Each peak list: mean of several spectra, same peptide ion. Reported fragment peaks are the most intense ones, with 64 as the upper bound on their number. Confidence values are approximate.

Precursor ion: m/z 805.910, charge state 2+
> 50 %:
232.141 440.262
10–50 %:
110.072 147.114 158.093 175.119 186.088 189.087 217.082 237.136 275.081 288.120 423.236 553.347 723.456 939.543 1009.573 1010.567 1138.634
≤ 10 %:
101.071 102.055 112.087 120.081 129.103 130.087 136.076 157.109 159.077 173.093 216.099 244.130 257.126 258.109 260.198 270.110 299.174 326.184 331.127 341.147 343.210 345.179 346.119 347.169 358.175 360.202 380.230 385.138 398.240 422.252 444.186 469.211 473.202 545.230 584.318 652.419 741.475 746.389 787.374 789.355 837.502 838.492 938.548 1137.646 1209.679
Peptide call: SEANAQATN(+0.98)AVIPPAR
Confidence: fairly confident
Close rivals: none in contention
Explained intensity: 55%
Bonds covered: 13 of 15
Order not fixed by the main ion series: S1-E2, P14-A15
What each peak is:
175.119 y1
343.210 y3
440.262 y4
553.347 y5
652.419 y6
723.456 y7
838.492 y8
939.543 y9
1010.567 y10
1138.634 y11
1209.679 y12
217.082 b2
288.120 b3
473.202 b5
157.109 y1-18
158.093 y1-17
326.184 y3-17
422.252 y4-18
423.236 y4-17
270.110 b3-18
385.138 b4-17
189.087 a2
173.093 internal AT
186.088 internal AN
257.126 internal ANA
101.071 Imm-Q
102.055 Imm-E
112.087 Imm-R-17

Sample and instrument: The sample is from Escherichia coli. The fragments were produced by HCD.